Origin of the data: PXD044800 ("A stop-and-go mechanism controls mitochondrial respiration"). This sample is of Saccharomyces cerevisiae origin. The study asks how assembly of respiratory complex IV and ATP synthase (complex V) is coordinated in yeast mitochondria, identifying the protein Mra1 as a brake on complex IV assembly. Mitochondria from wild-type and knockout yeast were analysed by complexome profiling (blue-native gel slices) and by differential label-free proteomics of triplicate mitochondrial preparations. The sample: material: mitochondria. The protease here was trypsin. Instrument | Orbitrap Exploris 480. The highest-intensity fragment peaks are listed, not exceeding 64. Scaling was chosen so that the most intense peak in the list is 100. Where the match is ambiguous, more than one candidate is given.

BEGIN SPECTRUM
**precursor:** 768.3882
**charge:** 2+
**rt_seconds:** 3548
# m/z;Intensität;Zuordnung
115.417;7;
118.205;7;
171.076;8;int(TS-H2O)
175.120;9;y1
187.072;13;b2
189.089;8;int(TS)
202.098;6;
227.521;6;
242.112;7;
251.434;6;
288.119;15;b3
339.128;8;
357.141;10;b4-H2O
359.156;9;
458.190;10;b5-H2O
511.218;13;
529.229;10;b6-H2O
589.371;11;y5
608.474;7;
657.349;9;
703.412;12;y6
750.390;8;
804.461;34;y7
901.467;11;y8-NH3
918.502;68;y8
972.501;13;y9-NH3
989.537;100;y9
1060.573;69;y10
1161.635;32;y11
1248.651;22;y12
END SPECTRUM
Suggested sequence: ADTSTAANTNSTILR, probability 99%
Mods: none
Calculated mass: 1534.7587 Da
Precursor mass error: +2.0 ppm
Matched intensity: 83%
Bonds covered: 10 of 14
Protein: Magnesium transporter MRS2, mitochondrial (MRS2, Q01926)
Peptide ends: one end was not made by the enzyme
Residues the ladder does not order: A1-D2, S11-L14